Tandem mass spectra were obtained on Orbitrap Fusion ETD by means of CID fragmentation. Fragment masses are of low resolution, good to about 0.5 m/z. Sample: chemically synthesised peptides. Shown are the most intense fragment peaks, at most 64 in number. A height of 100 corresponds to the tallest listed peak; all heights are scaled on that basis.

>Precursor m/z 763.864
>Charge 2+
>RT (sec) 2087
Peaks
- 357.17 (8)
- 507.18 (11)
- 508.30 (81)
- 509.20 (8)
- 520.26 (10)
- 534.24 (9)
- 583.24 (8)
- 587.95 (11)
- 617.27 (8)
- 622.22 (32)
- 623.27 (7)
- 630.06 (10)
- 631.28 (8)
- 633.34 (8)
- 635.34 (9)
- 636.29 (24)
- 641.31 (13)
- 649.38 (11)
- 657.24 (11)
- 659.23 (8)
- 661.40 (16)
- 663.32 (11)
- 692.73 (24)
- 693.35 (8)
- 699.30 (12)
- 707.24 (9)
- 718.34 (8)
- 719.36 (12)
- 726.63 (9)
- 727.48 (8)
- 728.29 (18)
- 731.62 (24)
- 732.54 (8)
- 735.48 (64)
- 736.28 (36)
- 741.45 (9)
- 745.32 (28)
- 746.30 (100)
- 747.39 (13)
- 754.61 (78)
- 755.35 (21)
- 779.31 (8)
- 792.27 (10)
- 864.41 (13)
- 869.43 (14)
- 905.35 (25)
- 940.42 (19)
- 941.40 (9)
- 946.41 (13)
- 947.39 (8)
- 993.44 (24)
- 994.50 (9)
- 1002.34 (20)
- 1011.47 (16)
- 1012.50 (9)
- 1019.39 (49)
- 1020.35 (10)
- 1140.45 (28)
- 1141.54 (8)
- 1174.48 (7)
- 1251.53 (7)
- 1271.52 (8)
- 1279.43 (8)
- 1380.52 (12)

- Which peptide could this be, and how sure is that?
  AALMM[Oxidation]EELNPYTK
Certainty: 0.95
Alternatives: none

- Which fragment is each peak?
  y4	508.30
precursor-H2O²⁺	754.61
y6	735.48
b9	1019.39
y6 isotope	736.28
y5	622.22
y9	1140.45
b8	905.35
y10²⁺	636.29
y11²⁺	692.73
y8	993.44
b9-NH3	1002.34
y12²⁺	728.29
y7	864.41
b12	1380.52
b6	663.32
b7	792.27
b9 isotope	1020.35
y8 isotope	994.50
b5	534.24
y10	1271.52
y9 isotope	1141.54
b11	1279.43
y6-NH3	718.34
y4 isotope	509.20
a11	1251.53
y5 isotope	623.27

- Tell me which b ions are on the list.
  b5, b6, b7, b8, b9, b11 and b12.

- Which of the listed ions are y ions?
  y4, y5, y6, y7, y8, y9, y10, y11 and y12.

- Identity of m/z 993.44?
  m/z: 993.44 | Ion: y8 | Description: the last 8 residues (EELNPYTK), charge 1+